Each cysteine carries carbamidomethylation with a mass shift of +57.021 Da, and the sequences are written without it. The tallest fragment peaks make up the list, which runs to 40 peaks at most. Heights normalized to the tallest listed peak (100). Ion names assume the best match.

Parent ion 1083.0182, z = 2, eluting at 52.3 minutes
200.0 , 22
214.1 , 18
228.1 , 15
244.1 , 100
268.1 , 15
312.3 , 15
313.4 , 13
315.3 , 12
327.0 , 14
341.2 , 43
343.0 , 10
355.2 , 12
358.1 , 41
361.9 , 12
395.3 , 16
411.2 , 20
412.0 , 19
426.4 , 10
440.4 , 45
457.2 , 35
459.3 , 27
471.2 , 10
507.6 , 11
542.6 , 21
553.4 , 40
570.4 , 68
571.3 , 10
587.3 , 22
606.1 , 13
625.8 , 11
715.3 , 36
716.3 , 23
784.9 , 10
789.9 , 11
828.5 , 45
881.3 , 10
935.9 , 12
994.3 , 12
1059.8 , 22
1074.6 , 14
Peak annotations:
| m/z | ion |
|---|---|
| 358.1 | y3 |
| 459.3 | y4 |
| 587.3 | y5 |
| 715.3 | y6 |
| 828.5 | y7 |
| 343.0 | b4 |
| 457.2 | b5 |
| 570.4 | b6 |
| 341.2 | y3-NH3 |
| 244.1 | y2 or b3 |
| 571.3 | b6 iso1 |
Potential peptides:
  SGVVNIYNQDSCLQQTNPK (confidence 0.99)
Modified residues: only the fixed ones | Elemental formula: C90H145N27O33S | Matched intensity: 48% | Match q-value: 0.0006 | Observed mass: 2164.022 Da | Order not fixed by the main ion series: S1-V4, Y7-C12, N17-K19

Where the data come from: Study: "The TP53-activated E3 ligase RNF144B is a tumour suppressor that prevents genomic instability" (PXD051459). Sample source (organism): Mus musculus. Sample conditions: material: oncogene-expressing (E1A, HRas G12V) mouse embryonic fibroblasts; genotype: control shRNA (Renilla); medium: DMEM with 10% FBS. enzyme=trypsin. Which instrument and fragmentation? Orbitrap Eclipse and HCD. Fragment tolerance: 0.5 m/z.